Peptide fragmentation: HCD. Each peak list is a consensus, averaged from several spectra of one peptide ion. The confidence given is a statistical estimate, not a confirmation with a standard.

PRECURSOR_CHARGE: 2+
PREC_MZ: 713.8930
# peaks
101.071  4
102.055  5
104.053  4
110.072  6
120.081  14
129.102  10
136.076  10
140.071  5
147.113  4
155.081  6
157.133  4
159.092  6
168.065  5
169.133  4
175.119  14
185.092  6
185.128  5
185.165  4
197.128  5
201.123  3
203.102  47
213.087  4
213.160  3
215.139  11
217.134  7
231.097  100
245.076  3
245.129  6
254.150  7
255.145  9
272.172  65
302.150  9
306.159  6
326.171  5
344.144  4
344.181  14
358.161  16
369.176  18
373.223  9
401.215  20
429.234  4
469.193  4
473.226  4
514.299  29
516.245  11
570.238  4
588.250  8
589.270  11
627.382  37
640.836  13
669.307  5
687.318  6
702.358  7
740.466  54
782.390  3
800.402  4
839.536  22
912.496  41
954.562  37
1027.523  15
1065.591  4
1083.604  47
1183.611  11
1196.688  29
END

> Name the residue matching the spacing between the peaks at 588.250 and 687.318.
The interval measures 99.068 and matches valine (V), residue mass 99.068.

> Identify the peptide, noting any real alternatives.
TEIEDVLILEPR
Match confidence: confident

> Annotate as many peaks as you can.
{"102.055": "imm E", "175.119": "y(1)", "185.165": "int(VL-CO)", "203.102": "a(2)", "213.087": "b(2)-H2O", "213.160": "int(VL)", "231.097": "b(2)", "245.076": "int(ED)", "255.145": "y(2)-NH3", "272.172": "y(2)", "326.171": "b(3)-H2O", "344.144": "int(EDV)", "344.181": "b(3)", "358.161": "int(IED)", "401.215": "y(3)", "473.226": "b(4)", "514.299": "y(4)", "570.238": "b(5)-H2O", "588.250": "b(5)", "627.382": "y(5)", "669.307": "b(6)-H2O", "687.318": "b(6)", "740.466": "y(6)", "782.390": "b(7)-H2O", "800.402": "b(7)", "839.536": "y(7)", "954.562": "y(8)", "1065.591": "y(9)-H2O", "1083.604": "y(9)", "1196.688": "y(10)"}

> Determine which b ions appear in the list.
b2, b3, b4, b5, b6 and b7.

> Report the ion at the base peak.
Ion b(2) is the peak at m/z 231.097: the first 2 residues (TE), charge 1+.

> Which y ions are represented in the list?
y1, y2, y3, y4, y5, y6, y7, y8, y9 and y10.

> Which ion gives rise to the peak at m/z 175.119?
Assignment for m/z 175.119: y(1), i.e. the last residue (R), charge 1+.